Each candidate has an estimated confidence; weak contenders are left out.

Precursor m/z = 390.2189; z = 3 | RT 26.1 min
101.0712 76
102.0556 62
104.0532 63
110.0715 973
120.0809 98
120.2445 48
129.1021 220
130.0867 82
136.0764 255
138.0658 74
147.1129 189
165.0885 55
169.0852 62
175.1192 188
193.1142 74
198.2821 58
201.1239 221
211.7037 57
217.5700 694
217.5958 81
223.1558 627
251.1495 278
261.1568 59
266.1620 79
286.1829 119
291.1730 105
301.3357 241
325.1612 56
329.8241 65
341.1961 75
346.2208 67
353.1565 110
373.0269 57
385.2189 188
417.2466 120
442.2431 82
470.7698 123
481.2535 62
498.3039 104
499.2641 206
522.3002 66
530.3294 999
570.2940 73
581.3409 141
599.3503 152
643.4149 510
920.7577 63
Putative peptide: DLRLTAGTGHK
Match probability: 99%
Modifications: none
Chemical formula: C49H85N17O16
Backbone bonds with an ion: 8 of 10
Protein match: Nuclear pore complex protein Nup160 (Nup160, Q9Z0W3)
Residues: 299-309
Measured neutral mass: 1167.635 Da
Residues the ladder does not order: D1-L2, G9-H10
Peak assignments:
- immonium H, 110.0715
- y1-H2O, 129.1021
- y1-NH3, 130.0867
- y1, 147.1129
- b3++, 193.1142
- a2, 201.1239
- y2-H2O, 266.1620
- b5-H2O++, 291.1730
- y3, 341.1961
- internal GTGH, 353.1565
- b3, 385.2189
- y4, 442.2431
- y9++, 470.7698
- y5-H2O, 481.2535
- b4, 498.3039
- y5, 499.2641
- y6, 570.2940
- b5-H2O, 581.3409
- b5, 599.3503

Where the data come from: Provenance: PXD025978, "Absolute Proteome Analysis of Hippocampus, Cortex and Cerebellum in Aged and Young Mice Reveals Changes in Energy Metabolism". Organism(s): Mus musculus. Sample conditions: strain: C57BL/10J; extract: SDS lysate, MED FASP LysC and trypsin digest. Proteins were proteolysed with trypsin. Spectra were acquired by HCD fragmentation; the instrument was Q Exactive HF.